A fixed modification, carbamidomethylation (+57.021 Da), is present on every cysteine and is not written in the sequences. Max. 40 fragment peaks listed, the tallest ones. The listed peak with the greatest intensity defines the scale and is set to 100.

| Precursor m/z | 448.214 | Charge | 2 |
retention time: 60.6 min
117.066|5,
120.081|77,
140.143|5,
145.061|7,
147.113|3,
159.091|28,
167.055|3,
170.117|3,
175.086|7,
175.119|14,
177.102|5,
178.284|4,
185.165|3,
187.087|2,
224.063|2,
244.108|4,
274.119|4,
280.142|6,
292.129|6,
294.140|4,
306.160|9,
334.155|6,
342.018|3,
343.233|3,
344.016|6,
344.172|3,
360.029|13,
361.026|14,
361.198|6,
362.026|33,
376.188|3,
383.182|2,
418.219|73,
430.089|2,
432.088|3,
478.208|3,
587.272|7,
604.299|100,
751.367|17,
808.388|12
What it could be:
1. SGFWGWR, very strong
PTMs: none; Chemical formula: C44H54N12O9; Calculated mass: 894.4137 Da; Backbone bonds with an ion: 6 of 6; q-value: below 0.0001; Protein match: Ankyrin repeat domain-containing protein 13A (ANKRD13A, Q8IZ07); Position in protein: 248-254; Neutral mass: 894.413 Da; Order taken from the database: none
Peak annotations:
  175.12 y1
  361.20 y2
  418.22 y3
  604.30 y4
  751.37 y5
  376.19 y5(2+)
  808.39 y6
  145.06 b2
  292.13 b3
  478.21 b4
  344.17 y2-NH3
  587.27 y4-NH3
  294.14 y4-NH3(2+)
  274.12 b3-H2O
  117.07 a2
  244.11 int. WG
  306.16 int. FW-CO
  334.16 int. FW
  120.08 imm F
  159.09 imm W

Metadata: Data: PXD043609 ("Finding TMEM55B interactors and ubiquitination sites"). The sample under study is from Homo sapiens. The study asks how the lysosomal protein TMEM55B coordinates cellular responses to oxidative stress. GFP-tagged TMEM55B (wild type or the PPXY-motif mutant P66A) was immunoprecipitated from U2OS cells treated with or without sodium arsenite, and the interactors and ubiquitination sites of TMEM55B were identified by mass spectrometry. Sample details: strain: U2OS; material: cells; genotype: overexpression of TMEM55B-GFP; extract: GFP immunoprecipitation, gel bands. enzyme=trypsin. Run on Orbitrap Fusion Lumos, fragmented with HCD.